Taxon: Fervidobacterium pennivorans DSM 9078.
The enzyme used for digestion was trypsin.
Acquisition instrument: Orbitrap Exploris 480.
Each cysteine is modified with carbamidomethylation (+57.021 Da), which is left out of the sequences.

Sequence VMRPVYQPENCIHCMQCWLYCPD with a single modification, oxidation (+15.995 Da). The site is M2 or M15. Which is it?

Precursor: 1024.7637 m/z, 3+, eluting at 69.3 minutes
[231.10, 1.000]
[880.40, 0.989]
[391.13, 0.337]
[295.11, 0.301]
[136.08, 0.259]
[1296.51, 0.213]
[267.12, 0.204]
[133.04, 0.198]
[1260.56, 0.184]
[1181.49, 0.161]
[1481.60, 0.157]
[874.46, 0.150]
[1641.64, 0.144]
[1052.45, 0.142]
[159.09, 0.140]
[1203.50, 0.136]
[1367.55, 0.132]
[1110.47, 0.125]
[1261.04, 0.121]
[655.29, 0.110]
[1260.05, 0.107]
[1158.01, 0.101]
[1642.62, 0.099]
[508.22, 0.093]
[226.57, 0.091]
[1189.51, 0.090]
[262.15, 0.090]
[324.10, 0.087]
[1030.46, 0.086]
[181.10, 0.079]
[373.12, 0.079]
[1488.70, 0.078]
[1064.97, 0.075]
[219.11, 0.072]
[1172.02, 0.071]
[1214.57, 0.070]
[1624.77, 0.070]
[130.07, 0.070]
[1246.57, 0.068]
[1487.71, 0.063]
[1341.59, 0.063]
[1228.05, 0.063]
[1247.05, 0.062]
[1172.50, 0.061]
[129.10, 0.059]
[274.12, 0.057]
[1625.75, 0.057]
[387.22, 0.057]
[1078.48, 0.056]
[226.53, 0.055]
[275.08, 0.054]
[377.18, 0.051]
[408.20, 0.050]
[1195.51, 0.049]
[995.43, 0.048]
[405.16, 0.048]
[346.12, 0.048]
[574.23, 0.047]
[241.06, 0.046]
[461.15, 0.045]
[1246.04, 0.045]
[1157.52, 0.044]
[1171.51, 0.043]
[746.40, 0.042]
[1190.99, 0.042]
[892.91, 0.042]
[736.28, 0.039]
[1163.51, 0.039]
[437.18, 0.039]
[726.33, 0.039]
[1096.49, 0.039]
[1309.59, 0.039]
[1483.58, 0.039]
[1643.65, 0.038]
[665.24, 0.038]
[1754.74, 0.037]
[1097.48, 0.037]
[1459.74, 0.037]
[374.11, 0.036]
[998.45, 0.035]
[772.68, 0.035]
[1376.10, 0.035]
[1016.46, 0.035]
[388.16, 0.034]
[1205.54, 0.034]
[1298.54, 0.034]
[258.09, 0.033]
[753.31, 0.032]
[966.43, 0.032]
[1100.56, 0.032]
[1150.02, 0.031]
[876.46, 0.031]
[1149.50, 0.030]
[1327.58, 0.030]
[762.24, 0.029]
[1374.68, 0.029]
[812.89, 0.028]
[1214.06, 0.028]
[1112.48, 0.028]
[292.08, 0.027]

Answer: M15 (VMRPVYQPENCIHCM[Oxidation]QCWLYCPD). Take b7 at 874.46, b12 at 1487.71 and b13 at 1624.77: this evidence fits M15 and not M2.

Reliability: 99%
What each peak is: 231.10 (y2) | 391.13 (y3) | 387.22 (b3) | 746.40 (b6) | 874.46 (b7) | 1100.56 (b9) | 1487.71 (b12) | 1624.77 (b13) | 812.89 (b13++) | 892.91 (b14++) | 966.43 (b15++) | 1030.46 (b16++) | 1110.47 (b17++) | 1203.50 (b18++) | 1260.05 (b19++) | 1341.59 (b20++) | 373.12 (y3-H2O) | 388.16 (internal-NCI) | 437.18 (internal-LYC) | 133.04 (immonium C(cam)) | 136.08 (immonium Y) | 159.09 (immonium W) | 1260.56 (b19++ iso1) | 1488.70 (b12 iso1)